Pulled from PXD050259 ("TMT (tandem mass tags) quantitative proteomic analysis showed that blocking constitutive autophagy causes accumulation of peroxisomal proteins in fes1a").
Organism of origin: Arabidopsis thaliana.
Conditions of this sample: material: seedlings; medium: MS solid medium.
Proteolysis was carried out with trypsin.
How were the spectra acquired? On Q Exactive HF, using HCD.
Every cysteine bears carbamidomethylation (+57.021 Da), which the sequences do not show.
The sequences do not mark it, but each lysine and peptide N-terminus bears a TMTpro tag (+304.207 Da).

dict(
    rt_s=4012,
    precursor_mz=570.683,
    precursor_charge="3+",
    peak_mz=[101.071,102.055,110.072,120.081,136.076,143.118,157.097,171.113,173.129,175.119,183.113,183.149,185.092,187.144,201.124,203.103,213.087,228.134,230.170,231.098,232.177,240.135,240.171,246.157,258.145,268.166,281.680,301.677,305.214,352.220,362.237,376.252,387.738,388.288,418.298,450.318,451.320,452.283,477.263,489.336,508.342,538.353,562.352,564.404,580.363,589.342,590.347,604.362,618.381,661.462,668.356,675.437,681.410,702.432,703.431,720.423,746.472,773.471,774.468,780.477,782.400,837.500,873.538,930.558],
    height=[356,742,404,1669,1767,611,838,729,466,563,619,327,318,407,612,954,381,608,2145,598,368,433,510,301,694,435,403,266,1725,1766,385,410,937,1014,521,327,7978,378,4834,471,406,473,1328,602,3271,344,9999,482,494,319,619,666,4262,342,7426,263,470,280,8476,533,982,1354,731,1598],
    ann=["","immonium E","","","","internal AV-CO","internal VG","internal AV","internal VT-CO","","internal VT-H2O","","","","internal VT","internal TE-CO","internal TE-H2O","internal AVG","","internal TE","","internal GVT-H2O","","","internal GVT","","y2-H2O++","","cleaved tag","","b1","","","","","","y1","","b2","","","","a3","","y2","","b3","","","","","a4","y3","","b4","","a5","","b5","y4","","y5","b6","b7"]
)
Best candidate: GDILAVGVTEK (confident, 99%)
Molecular formula: C64[13C]14H134N14[15N]4O23 | Bond coverage: 10 of 10 | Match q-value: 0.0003 | Neutral mass: 1709.027 Da | Stretches of unproven order: none